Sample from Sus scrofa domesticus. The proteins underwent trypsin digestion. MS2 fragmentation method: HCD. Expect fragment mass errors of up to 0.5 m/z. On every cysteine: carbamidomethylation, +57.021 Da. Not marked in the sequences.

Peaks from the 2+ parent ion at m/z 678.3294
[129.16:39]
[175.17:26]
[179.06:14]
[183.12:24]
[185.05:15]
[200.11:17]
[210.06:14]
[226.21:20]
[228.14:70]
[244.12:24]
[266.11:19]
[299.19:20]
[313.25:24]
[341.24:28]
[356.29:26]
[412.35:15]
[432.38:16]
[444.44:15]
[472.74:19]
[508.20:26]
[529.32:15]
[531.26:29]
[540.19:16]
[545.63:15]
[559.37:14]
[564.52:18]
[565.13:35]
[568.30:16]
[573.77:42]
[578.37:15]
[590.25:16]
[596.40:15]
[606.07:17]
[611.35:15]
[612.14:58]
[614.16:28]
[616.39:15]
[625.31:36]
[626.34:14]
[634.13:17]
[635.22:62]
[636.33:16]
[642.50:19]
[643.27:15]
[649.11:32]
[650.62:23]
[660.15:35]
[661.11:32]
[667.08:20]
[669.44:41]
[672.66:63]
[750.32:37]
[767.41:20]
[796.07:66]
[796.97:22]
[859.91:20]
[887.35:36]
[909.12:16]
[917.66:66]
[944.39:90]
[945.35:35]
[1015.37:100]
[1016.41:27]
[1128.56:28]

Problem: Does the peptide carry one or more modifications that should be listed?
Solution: No modifications to list.

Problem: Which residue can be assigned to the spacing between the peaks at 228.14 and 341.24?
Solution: Gap: 113.10 | Match: leucine or isoleucine (L/I) | Residue mass: 113.08

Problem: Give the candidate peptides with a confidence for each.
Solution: {"AGVLAGHDNRVSC": "high"}

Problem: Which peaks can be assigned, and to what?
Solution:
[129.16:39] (b2)
[175.17:26] (?)
[179.06:14] (y1)
[183.12:24] (?)
[185.05:15] (?)
[200.11:17] (a3)
[210.06:14] (b3-H2O)
[226.21:20] (?)
[228.14:70] (b3)
[244.12:24] (?)
[266.11:19] (y2)
[299.19:20] (?)
[313.25:24] (a4)
[341.24:28] (b4)
[356.29:26] (?)
[412.35:15] (b5)
[432.38:16] (?)
[444.44:15] (y7²⁺)
[472.74:19] (y8²⁺)
[508.20:26] (y9²⁺)
[529.32:15] (?)
[531.26:29] (?)
[540.19:16] (?)
[545.63:15] (?)
[559.37:14] (?)
[564.52:18] (?)
[565.13:35] (y10²⁺)
[568.30:16] (?)
[573.77:42] (?)
[578.37:15] (a7)
[590.25:16] (?)
[596.40:15] (?)
[606.07:17] (?)
[611.35:15] (?)
[612.14:58] (?)
[614.16:28] (?)
[616.39:15] (?)
[625.31:36] (?)
[626.34:14] (?)
[634.13:17] (?)
[635.22:62] (y5)
[636.33:16] (y5 iso1)
[642.50:19] (?)
[643.27:15] (?)
[649.11:32] (?)
[650.62:23] (?)
[660.15:35] (?)
[661.11:32] (?)
[667.08:20] (?)
[669.44:41] (precursor-H2O²⁺)
[672.66:63] (?)
[750.32:37] (y6)
[767.41:20] (?)
[796.07:66] (?)
[796.97:22] (?)
[859.91:20] (?)
[887.35:36] (y7)
[909.12:16] (?)
[917.66:66] (?)
[944.39:90] (y8)
[945.35:35] (y8 iso1)
[1015.37:100] (y9)
[1016.41:27] (y9 iso1)
[1128.56:28] (y10)

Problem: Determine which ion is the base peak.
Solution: The signal at m/z 1015.37 corresponds to y9, namely the last 9 residues (AGHDNRVSC), charge 1+.

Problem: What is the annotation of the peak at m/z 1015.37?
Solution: Peak at m/z 1015.37, assigned y9: the last 9 residues (AGHDNRVSC), charge 1+.

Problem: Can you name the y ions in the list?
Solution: y1, y2, y5, y6, y7, y8, y9 and y10.